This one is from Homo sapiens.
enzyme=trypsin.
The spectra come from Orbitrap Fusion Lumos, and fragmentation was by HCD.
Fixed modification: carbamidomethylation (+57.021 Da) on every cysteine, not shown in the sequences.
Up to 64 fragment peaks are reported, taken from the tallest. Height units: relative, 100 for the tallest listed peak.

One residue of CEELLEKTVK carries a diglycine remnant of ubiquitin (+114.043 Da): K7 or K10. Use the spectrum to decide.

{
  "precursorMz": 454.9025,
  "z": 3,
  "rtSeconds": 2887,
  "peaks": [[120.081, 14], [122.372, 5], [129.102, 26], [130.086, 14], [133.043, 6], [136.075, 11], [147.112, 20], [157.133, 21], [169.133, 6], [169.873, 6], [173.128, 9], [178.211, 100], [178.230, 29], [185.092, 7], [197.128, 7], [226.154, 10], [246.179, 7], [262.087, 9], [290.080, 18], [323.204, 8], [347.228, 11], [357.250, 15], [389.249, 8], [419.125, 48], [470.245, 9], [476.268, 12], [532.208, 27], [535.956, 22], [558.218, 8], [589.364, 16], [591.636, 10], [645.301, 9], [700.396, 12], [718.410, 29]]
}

K7 is the modified position, so the peptide reads CEELLEK(+114.04)TVK. A fit to y1 at 147.112, y2 at 246.179 and y3 at 347.228 is obtained with K7 and not with K10.

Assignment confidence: firm
Ions assigned:
129.102: y1-H2O
130.086: y1-NH3
133.043: a1
147.112: y1
246.179: y2
262.087: a2
290.080: b2
347.228: y3
419.125: b3
532.208: b4
589.364: y4
645.301: b5
700.396: y5-H2O
718.410: y5